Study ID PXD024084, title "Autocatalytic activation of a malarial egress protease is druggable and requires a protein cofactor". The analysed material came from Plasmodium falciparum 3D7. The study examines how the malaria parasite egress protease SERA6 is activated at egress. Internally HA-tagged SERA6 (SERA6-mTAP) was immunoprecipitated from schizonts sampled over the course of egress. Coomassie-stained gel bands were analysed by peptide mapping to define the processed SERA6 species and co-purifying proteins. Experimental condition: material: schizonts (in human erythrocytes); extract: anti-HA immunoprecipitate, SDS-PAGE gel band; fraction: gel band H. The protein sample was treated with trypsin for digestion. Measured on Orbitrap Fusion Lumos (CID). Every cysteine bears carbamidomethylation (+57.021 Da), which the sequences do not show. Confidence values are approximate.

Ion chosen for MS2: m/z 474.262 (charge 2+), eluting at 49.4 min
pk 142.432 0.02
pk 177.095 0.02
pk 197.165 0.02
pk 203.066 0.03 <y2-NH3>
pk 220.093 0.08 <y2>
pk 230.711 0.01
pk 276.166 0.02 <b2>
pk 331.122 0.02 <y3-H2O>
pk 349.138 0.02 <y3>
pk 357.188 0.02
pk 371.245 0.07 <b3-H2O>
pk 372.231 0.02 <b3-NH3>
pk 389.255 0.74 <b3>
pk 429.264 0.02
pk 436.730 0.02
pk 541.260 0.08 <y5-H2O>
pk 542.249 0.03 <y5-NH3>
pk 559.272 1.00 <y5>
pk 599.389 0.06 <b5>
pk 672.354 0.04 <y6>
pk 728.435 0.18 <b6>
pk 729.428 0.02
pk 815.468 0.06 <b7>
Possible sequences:
  KFLPLESN, 99%
Modifications: none
Monoisotopic mass: 946.5124 Da
Share of listed intensity explained: 94%
Bonds covered: 5 of 7
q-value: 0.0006